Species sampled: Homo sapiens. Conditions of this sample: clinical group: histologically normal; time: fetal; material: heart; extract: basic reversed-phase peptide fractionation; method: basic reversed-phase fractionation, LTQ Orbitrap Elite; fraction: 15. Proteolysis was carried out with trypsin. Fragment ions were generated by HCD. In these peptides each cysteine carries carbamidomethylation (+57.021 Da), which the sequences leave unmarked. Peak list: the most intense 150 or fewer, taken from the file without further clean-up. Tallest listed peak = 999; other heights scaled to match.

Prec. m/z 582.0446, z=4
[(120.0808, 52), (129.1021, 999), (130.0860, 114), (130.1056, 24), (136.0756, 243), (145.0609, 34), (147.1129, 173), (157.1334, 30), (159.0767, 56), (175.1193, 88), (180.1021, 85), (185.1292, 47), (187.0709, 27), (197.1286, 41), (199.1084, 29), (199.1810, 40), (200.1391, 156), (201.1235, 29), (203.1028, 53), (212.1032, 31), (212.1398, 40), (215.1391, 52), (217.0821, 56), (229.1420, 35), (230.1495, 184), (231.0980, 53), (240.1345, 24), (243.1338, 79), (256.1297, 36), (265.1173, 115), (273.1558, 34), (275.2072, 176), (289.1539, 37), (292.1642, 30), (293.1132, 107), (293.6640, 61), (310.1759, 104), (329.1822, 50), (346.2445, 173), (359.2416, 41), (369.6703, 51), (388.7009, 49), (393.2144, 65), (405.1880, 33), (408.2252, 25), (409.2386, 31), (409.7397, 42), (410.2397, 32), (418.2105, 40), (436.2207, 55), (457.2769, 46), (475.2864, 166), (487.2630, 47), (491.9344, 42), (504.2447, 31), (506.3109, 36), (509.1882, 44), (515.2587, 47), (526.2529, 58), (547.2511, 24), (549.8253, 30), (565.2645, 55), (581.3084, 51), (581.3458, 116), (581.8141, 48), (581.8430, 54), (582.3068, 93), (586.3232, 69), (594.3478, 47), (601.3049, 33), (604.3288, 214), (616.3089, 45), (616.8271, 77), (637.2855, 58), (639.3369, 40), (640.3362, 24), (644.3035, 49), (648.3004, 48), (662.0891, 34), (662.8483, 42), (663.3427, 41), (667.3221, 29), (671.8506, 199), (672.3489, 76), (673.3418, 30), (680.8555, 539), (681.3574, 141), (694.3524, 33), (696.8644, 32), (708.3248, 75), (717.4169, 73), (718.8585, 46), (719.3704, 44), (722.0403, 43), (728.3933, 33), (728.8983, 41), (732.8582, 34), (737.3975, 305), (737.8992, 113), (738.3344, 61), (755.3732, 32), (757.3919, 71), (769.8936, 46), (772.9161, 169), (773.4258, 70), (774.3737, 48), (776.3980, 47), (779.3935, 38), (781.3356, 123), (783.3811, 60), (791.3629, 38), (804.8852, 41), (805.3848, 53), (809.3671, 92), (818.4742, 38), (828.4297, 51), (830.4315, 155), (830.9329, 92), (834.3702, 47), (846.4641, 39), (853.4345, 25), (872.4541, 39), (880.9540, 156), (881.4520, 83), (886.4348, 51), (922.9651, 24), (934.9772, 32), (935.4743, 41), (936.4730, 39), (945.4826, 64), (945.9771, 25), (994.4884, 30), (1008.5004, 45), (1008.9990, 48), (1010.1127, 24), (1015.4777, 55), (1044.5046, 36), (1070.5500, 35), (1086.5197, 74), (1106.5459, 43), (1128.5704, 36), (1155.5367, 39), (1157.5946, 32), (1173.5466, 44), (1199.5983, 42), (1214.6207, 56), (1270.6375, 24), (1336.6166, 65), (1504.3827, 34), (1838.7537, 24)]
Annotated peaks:
129.1021: y1-H2O
680.8555: y11²⁺
737.3975: y12²⁺
136.0756: imm. Y
604.3288: y5
671.8506: y11-H2O²⁺
275.2072: y2
147.1129: y1
346.2445: y3
772.9161: y13²⁺
475.2864: y4
200.1391: internal AK
880.9540: y15²⁺
830.4315: y14²⁺
681.3574: y11²⁺ isotope
781.3356: b6
265.1173: internal YE-CO
130.0860: y1-NH3
737.8992: y12²⁺ isotope
293.1132: internal YE
830.9329: y14²⁺ isotope
881.4520: y15²⁺ isotope
243.1338: internal EL
616.8271: y10²⁺
672.3489: y11-H2O²⁺ isotope
717.4169: y6
586.3232: y5-H2O
945.4826: y16²⁺
293.6640: y5-H2O²⁺
217.0821: internal TD
159.0767: internal DA-CO
436.2207: b3
565.2645: b4
203.1028: internal ET-CO
805.3848: b13²⁺ isotope
231.0980: internal ET
215.1391: internal EL-CO
329.1822: internal EAK
648.3004: b5-H2O
834.3702: b7-H2O
515.2587: internal QRTE
185.1292: internal AI
457.2769: y4-H2O
616.3089: b10-H2O²⁺
509.1882: internal YETD
491.9344: y12³⁺
804.8852: b13²⁺
728.8983: y12-H2O²⁺ isotope
418.2105: b3-H2O
846.4641: y7
256.1297: b2-NH3
229.1420: y4-H2O²⁺
145.0609: b1
273.1558: b2
728.3933: y12-H2O²⁺
292.1642: internal KY
157.1334: internal AI-CO
667.3221: b11-NH3²⁺
187.0709: internal DA
945.9771: y16²⁺ isotope
408.2252: a3
130.1056: y1-H2O isotope
Best hit: [+43.0058]-TKYETDAIQRTEELEEAKK
Certainty: 0.99
Molecular formula: C98H161N27O38 | Theoretical neutral mass: 2324.1496 Da | Bonds covered: 16 of 18 | Neutral mass: 2324.149 Da | Stretches of unproven order: R10-E12